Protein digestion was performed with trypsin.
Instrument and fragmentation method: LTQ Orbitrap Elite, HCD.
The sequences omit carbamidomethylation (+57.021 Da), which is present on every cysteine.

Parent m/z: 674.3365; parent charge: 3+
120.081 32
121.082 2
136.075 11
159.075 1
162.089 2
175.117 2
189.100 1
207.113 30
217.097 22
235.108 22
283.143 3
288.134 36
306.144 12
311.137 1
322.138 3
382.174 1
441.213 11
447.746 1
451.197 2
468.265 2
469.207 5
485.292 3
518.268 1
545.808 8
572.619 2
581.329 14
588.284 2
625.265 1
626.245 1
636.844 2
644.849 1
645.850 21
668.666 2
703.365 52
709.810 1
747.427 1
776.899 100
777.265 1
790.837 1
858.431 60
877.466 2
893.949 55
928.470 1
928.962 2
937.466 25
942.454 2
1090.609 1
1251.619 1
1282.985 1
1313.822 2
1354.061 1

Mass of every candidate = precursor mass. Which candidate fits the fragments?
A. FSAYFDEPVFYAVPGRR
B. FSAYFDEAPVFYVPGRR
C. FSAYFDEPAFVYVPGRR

B, peptide FSAYFDEAPVFYVPGRR.

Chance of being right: 99%
Labelled peaks: 120.081: immonium F; 121.082: immonium F M+1; 136.075: immonium Y; 159.075: SA internal; 175.117: y1+; 207.113: a2+; 217.097: b2-H2O+; 235.108: b2+; 283.143: YF-CO internal; 288.134: b3-H2O+; 306.144: b3+; 311.137: YF internal; 322.138: SAY internal; 382.174: AYF internal; 441.213: a4+; 447.746: y7++; 451.197: b4-H2O+; 468.265: y4-NH3+; 469.207: b4+; 485.292: y4+; 545.808: y9++; 572.619: y14+++; 581.329: y10++; 636.844: y11-H2O++; 645.850: y11++; 668.666: p-NH3+++; 703.365: y12++; 747.427: y6+; 776.899: y13++; 858.431: y14++; 877.466: y7-NH3+; 893.949: y15++; 937.466: y16++; 1090.609: y9+